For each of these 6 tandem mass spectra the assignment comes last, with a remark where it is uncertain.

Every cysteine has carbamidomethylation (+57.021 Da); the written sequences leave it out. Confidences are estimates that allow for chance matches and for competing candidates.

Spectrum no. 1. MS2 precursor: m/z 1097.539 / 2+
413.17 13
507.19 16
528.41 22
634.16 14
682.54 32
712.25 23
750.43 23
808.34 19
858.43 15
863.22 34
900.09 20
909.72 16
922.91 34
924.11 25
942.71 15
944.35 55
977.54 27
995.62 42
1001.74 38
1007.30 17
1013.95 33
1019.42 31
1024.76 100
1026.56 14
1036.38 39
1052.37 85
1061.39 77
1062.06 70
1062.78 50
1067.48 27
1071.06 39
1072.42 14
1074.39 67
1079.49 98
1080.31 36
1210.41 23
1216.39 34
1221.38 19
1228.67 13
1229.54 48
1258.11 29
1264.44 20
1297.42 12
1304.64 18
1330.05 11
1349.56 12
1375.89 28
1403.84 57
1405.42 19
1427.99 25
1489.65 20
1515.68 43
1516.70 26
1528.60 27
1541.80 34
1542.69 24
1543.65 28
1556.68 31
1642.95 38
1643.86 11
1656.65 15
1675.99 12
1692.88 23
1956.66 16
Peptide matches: no reliable match

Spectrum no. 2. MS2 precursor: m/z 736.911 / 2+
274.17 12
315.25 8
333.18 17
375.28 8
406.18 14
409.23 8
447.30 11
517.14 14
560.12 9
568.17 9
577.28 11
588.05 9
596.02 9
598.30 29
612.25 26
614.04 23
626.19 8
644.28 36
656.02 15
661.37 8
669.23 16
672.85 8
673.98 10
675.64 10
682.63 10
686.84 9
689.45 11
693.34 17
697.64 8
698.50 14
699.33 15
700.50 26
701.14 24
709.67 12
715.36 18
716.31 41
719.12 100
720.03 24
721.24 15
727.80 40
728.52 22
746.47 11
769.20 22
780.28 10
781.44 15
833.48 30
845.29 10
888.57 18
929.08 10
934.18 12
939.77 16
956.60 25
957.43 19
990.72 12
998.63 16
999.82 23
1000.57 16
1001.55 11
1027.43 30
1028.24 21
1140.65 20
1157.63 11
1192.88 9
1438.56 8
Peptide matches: {"NAFIAPSAAVIGDVK": 0.35}
Fragment ions:
b3-H2O	315.25
b3	333.18
b5	517.14
y6-H2O	612.25
b6	614.04
y13++	644.28
b7 or y7	701.14
precursor-H2O++	727.80
y10	956.60
y10 13C	957.43
y11	1027.43
y11 13C	1028.24
y12	1140.65

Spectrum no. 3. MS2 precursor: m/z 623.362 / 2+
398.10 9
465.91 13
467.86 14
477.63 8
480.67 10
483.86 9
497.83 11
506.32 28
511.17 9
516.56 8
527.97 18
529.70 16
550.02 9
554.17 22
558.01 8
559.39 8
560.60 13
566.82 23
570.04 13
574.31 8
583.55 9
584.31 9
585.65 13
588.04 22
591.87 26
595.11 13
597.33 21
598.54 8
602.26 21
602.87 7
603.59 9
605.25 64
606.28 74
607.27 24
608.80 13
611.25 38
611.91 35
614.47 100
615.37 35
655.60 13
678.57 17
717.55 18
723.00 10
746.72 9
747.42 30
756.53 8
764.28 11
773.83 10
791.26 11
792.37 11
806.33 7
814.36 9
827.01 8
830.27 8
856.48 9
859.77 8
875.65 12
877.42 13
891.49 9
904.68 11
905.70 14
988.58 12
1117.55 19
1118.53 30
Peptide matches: {"KDTSVADLRLK": 0.30, "KNVILTISSDR": 0.05}
More than one peptide fits the precursor and some of the fragments.
Fragment ions (top candidate):
y10++	559.39
a6	574.31
b6-H2O	584.31
b6	602.26
precursor-H2O++	614.47
b7	717.55
y10	1117.55

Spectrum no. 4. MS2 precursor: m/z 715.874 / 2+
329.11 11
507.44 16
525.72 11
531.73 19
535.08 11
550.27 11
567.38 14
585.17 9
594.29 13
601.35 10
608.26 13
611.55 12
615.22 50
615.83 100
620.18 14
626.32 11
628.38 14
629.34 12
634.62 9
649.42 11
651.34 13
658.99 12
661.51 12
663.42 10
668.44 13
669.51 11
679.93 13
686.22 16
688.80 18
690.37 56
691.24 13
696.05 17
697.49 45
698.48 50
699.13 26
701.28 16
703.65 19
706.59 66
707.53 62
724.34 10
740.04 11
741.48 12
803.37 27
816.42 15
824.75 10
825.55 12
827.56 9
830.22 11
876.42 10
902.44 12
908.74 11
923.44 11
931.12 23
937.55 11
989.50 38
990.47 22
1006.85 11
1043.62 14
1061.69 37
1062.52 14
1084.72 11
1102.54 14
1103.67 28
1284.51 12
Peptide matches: {"DNVLWIGSVYHK": 0.80}
Fragment ions:
b3	329.11
y10++	601.35
b5	628.38
y6	690.37
y6 13C	691.24
precursor-H2O++	706.59
b6-NH3	724.34
b6	741.48
y7	803.37
y8	989.50
y8 13C	990.47
y9	1102.54
b11	1284.51

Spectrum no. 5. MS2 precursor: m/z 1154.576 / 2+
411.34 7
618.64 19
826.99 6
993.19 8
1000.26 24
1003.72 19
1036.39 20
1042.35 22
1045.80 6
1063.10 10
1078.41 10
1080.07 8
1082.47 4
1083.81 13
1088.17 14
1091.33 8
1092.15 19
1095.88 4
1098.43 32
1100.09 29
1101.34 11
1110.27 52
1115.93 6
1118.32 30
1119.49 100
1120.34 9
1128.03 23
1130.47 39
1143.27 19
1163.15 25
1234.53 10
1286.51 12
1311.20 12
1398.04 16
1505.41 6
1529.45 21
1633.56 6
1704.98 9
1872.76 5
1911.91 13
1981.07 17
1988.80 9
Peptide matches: unidentified

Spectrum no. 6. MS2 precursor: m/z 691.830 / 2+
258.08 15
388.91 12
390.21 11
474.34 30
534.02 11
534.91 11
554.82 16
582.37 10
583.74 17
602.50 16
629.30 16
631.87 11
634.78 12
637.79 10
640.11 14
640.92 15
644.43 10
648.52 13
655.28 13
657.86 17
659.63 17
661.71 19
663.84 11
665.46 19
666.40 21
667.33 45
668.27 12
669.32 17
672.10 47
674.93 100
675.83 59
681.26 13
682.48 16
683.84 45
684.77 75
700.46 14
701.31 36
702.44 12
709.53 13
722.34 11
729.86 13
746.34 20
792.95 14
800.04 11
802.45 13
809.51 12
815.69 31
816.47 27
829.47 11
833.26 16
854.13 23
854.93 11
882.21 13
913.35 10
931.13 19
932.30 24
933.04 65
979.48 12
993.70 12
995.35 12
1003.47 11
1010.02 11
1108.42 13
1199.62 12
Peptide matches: no reliable match

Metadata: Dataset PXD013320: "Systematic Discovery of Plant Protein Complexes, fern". organism=Ceratopteris richardii. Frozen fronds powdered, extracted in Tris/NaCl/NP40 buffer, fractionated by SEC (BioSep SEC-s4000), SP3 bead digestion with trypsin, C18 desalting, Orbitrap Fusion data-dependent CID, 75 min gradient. enzyme=trypsin. Spectra were acquired on Orbitrap Fusion. Fragment masses are of low resolution, good to about 0.5 m/z.